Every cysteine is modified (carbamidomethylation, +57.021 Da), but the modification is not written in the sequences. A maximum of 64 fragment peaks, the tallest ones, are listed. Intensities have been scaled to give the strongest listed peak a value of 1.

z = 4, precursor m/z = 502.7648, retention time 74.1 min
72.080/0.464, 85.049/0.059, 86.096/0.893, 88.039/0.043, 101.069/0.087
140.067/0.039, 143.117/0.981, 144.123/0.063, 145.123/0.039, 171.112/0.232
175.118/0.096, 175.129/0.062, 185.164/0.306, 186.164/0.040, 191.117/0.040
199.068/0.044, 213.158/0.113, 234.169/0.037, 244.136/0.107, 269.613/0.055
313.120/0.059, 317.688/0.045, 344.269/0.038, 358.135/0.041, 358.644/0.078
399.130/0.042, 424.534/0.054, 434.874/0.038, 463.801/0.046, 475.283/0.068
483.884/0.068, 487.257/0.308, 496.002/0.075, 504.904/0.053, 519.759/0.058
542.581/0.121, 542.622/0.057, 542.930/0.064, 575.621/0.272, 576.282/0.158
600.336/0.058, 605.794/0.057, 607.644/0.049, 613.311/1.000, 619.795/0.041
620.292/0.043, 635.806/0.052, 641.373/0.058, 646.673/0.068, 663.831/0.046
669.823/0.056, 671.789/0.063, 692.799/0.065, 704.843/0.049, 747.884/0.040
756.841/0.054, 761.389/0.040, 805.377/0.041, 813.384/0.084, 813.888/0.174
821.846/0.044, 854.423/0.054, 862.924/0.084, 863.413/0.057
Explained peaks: 175.118 is y1 +R, 487.257 is y4 +PNT, 244.136 is y4++, 600.336 is y5 +L, 756.841 is y12++, 813.384 is y13++ +I, 862.924 is y14++ +V, 171.112 is b2 +AV, 143.117 is a2, 185.164 is int VI-CO, 213.158 is int VI, 72.080 is V immonium, 86.096 is L/I immonium, 101.069 is Q immonium
Best hit: AVIVIQDIFGWQLPNTR with a calcium ion in place of two protons (+37.947 Da); the site is not settled (confidence 40%)

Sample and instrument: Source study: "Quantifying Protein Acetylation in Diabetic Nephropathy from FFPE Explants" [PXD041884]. Sample organism: Homo sapiens. The sample: material: kidney explant tissue (formalin-fixed paraffin-embedded); clinical group: non-diabetic control. Enzymatic digestion was performed using trypsin. The instrument in this experiment was 6550 iFunnel Q-TOF LC/MS; ions were fragmented by CID.